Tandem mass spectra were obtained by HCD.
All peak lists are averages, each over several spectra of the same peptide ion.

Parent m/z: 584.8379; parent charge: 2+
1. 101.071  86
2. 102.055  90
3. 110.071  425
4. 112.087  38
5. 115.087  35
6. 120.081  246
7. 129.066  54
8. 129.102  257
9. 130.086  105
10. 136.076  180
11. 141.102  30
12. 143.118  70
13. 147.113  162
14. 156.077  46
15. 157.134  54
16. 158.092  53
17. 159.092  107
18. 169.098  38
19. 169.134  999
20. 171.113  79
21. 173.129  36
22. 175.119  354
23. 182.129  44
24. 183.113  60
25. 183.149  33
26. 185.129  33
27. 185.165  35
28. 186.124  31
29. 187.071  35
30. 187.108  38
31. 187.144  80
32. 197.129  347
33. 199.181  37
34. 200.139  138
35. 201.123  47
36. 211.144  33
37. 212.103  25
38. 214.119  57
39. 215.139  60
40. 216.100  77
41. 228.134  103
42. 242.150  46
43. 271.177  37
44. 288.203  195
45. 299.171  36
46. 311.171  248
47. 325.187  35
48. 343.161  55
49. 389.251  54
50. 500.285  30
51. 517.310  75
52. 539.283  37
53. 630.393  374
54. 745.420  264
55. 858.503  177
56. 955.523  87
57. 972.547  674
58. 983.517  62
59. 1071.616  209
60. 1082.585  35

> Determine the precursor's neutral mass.
1167.661 Da, the result of (m/z minus 1.00728) times 2.

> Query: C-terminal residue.
R = arginine.

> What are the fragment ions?
175.12 is y1+ +R, 288.20 is y2+ +I, 389.25 is y3+ +T, 517.31 is y4+ +Q, 630.39 is y5+ +L, 745.42 is y6+ +D, 858.50 is y7+ +L, 972.55 is y8+ +N, 1071.62 is y9+ +V, 197.13 is b2+ +PV, 311.17 is b3+ +N, 539.28 is b5+ +LD, 158.09 is y1-NH3+, 271.18 is y2-NH3+, 500.29 is y4-NH3+, 955.52 is y8-NH3+, 169.13 is a2+, 186.12 is VN-CO internal, 187.14 is TI-CO internal, 200.14 is NL-CO internal, 214.12 is VN internal, 215.14 is TI internal, 228.13 is NL internal, 242.15 is LQ internal, 343.16 is NLD internal, 101.07 is imm Q, 112.09 is imm R-NH3

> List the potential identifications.
PVNLDLQTIR
Match confidence: very high, 99%

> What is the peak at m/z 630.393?
Ion: y5+. m/z: 630.393. Corresponds to the last 5 residues (LQTIR), charge 1+.

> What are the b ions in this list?
b2, b3 and b5.

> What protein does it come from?
Succinate dehydrogenase cytochrome b556 subunit (sdhC, P69054), residues 10 to 19.